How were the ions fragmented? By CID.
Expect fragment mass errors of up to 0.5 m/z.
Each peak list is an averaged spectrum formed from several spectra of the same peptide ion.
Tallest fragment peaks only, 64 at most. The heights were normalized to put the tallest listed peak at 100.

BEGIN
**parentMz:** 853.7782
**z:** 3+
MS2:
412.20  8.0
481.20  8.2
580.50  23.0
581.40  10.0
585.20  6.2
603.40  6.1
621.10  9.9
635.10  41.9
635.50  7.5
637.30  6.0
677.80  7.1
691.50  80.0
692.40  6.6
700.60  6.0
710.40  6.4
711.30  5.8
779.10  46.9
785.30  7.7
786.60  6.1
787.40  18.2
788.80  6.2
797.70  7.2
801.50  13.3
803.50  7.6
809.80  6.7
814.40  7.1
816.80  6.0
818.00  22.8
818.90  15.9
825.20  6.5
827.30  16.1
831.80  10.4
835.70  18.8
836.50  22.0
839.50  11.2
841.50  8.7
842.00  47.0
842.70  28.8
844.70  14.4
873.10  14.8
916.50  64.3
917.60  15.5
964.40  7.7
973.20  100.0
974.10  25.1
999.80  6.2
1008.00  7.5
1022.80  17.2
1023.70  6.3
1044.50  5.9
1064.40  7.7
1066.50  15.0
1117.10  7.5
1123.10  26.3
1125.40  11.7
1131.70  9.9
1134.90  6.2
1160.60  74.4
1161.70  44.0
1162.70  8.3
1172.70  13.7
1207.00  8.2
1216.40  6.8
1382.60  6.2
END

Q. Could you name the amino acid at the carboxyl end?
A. The residue is lysine (K).

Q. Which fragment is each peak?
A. 412.20 [b4-NH3] | 603.40 [y5] | 637.30 [y11 2+] | 691.50 [b13-H2O 2+] | 710.40 [b7-H2O] | 787.40 [y7 or y13 2+] | 844.70 [y14 2+] | 873.10 [y15 2+] | 916.50 [y8] | 917.60 [y8 M+1] | 973.20 [y17 2+] | 1022.80 [y18 2+] | 1066.50 [y19 2+] | 1123.10 [y20 2+] | 1160.60 [y10] | 1161.70 [y10 M+1] | 1172.70 [y21 2+] | 1216.40 [y22 2+] | 1382.60 [b13-NH3]

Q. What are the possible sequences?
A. QSVNSVISGNYHIPFEALNTIQK 99%

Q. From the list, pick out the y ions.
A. y5, y8, y10, y11, y14, y15, y17, y18, y19, y20, y21 and y22.

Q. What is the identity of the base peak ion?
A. m/z 973.20, ion y17 2+, the last 17 residues (ISGNYHIPFEALNTIQK), charge 2+.

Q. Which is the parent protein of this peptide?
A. Translin-1 (tsn1, Q9P7V3), residues 156 to 178.

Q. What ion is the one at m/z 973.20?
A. That's y17 2+ at m/z 973.20, in other words the last 17 residues (ISGNYHIPFEALNTIQK), charge 2+.